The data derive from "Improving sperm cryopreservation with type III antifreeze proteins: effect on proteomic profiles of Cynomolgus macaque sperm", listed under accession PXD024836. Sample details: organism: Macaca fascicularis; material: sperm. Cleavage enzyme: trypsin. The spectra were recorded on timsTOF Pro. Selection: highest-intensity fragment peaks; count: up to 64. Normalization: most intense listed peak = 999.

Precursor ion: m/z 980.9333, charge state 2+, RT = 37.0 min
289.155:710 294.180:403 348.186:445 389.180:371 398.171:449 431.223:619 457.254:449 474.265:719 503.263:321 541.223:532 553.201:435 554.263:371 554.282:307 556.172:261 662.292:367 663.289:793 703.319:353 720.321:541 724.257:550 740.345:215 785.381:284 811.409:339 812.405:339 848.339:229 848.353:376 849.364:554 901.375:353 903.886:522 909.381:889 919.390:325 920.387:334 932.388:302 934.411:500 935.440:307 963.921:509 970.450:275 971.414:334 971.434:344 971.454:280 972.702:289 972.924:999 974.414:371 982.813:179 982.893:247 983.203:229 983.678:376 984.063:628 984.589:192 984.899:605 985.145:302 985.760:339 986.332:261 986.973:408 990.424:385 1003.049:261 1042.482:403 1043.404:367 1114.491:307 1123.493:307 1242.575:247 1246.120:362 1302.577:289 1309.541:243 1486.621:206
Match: PGLYAC(+57.02)GEAAC(+57.02)ASVHGANR
Estimated confidence: 0.99
Modified residues: carbamidomethylation on C6 and carbamidomethylation on C11
Elemental formula: C80H125N27O27S2
Calculated monoisotopic mass: 1959.8680 Da
Precursor error: -8.1 ppm
Bonds covered: 11 of 18
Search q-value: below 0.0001
Observed mass: 1959.852 Da
Order not shown by the fragments: L3-Y4, A5-C6, A12-V14, H15-A17, N18-R19
Labelled peaks: 289.155 (y2) | 431.223 (b4) | 903.886 (y17²⁺) | 1042.482 (y10) | 990.424 (b10) | 848.353 (b8) | 662.292 (b6) | 901.375 (b9-H2O) | 811.409 (y8) | 920.387 (b9+i) | 919.390 (b9) | 554.282 (y5) | 932.388 (y18²⁺) | 971.454 (y9) | 1242.575 (y12)